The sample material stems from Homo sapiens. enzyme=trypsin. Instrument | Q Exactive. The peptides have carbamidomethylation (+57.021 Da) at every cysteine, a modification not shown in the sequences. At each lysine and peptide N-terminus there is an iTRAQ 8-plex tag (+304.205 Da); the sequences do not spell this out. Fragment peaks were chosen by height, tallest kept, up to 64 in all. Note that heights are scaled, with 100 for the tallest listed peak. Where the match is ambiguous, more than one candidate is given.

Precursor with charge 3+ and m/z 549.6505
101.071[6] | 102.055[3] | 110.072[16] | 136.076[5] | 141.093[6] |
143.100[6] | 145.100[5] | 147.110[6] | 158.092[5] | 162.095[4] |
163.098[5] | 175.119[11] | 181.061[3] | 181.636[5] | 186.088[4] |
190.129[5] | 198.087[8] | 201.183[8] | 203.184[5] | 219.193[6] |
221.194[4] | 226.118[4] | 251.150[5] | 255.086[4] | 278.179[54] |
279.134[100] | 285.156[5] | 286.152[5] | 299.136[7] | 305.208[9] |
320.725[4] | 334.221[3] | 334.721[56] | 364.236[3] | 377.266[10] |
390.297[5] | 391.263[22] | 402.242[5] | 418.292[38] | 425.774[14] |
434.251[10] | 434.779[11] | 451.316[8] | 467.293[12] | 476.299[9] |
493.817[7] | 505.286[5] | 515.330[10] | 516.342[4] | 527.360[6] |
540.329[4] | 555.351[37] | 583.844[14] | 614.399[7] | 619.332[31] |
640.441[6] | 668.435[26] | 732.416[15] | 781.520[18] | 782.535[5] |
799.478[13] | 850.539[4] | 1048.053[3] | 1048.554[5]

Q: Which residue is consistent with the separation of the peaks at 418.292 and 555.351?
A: Subtraction gives 137.059, which matches the residue mass of histidine (H) (137.059).

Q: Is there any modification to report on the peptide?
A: No modifications to list.

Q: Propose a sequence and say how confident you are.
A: IHLISTQSAIPY
Assignment confidence: high, 98%
Lower-ranked matches: none in contention

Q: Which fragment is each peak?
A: 279.134 is y2 | 418.292 is b1 | 555.351 is b2 | 278.179 is b2^2 | 668.435 is b3 | 334.721 is b3^2 | 781.520 is b4 | 391.263 is b4^2 | 434.779 is b5^2 | 850.539 is b5-18 | 425.774 is b5-18^2 | 476.299 is b6-18^2 | 540.329 is b7-18^2 | 583.844 is b8-18^2 | 390.297 is a1 | 527.360 is a2 | 640.441 is a3 | 251.150 is internal-HL | 101.071 is imm. Q | 110.072 is imm. H | 136.076 is imm. Y | 305.208 is tag ion

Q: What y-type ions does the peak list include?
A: y2.

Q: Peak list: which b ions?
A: b1, b2, b3, b4 and b5.